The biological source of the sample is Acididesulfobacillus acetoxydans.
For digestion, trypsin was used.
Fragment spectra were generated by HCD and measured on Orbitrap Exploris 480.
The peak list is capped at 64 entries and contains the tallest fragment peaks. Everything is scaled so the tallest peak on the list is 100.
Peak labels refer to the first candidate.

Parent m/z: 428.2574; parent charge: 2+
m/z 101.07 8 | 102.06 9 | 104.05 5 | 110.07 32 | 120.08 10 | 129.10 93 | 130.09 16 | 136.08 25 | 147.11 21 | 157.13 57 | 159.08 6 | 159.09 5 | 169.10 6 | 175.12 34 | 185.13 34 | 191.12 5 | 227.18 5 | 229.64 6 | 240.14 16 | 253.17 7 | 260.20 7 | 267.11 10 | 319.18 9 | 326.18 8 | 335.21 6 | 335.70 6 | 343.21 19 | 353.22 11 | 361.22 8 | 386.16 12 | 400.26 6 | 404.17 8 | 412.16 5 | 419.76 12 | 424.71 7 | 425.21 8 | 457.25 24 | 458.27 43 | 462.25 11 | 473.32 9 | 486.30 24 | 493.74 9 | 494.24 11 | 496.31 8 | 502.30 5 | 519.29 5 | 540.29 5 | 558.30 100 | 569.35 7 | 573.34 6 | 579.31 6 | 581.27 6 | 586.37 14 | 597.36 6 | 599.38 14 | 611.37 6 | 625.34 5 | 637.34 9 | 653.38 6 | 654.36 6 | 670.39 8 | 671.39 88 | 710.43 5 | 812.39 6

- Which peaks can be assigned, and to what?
  175.12 -> y(1), 343.21 -> y(3), 457.25 -> y(4), 558.30 -> y(5), 671.39 -> y(6), 185.13 -> b(2), 326.18 -> y(3)-NH3, 540.29 -> y(5)-H2O, 653.38 -> y(6)-H2O, 654.36 -> y(6)-NH3, 157.13 -> a(2)

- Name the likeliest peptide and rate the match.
  ALITNPAR
ID confidence: very high, 99%